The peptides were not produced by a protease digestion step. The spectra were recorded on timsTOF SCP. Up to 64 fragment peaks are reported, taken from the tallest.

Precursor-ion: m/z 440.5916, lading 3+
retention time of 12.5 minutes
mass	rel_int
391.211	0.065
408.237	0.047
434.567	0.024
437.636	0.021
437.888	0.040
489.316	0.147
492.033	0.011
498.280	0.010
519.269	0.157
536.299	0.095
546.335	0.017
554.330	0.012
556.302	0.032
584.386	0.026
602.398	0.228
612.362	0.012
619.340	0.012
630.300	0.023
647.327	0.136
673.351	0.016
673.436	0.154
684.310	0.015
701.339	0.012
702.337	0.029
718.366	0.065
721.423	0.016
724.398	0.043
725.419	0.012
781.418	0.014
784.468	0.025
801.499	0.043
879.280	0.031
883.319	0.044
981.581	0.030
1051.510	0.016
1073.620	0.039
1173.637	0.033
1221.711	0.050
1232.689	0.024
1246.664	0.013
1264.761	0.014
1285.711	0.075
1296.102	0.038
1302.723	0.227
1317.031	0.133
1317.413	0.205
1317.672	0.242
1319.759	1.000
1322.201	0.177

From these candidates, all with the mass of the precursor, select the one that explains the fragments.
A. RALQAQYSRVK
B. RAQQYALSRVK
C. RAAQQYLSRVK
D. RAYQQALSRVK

RAYQQALSRVK (D).

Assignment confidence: 99%
Assigned peaks:
y4	489.316
y5	602.398
y6	673.436
y7	801.499
b3	391.211
b4	519.269
b5	647.327
b6	718.366
b10	1173.637
y5-18	584.386
y7-17	784.468
b5-17	630.300
b6-17	701.339
a5	619.340
precursor	1319.759